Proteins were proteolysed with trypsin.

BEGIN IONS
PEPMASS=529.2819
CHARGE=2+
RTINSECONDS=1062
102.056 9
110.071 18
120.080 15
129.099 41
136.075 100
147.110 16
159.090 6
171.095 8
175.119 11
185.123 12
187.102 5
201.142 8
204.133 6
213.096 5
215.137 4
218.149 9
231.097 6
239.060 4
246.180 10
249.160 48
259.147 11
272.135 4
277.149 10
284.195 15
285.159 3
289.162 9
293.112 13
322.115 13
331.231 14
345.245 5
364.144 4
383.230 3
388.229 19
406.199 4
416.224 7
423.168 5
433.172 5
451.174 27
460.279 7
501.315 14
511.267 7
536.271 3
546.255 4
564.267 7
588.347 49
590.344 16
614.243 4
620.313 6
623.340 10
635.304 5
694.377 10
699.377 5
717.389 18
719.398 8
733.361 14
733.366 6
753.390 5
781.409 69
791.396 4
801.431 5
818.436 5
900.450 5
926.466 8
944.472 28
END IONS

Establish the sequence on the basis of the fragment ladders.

Charge 2+ and m/z 529.2819 put the neutral mass of the precursor at 1056.549 Da.

y ladder, starting at 19.018 for water plus a proton, read from the C-terminus:
y2 218.149: +199.131 = maybe A + K; order not shown
y3 331.231: +113.082 = L/I
y4 460.279: +129.048 = E
y5 623.340: +163.061 = Y
y6 694.377: +71.037 = A
y7 781.409: +87.032 = S
y8 944.472: +163.063 = Y
Step from the final y ion to the whole peptide (MH+): 113.08 = L/I

Putting the steps together: LYSAYEL[199.131 Da]. This is not a full sequence. Any L could be I.

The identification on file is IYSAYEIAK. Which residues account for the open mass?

Gap 199.131 -> AK (199.132)
Peptide mass: 1056.549 Da (calculated).

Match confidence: firm, 99%
Marked peaks:
* 102.056 = E immonium
* 136.075 = Y immonium
* 218.149 = y2
* 249.160 = a2
* 259.147 = b2-H2O
* 277.149 = b2
* 331.231 = y3
* 406.199 = YEI internal
* 460.279 = y4
* 623.340 = y5
* 694.377 = y6
* 781.409 = y7
* 926.466 = y8-H2O
* 944.472 = y8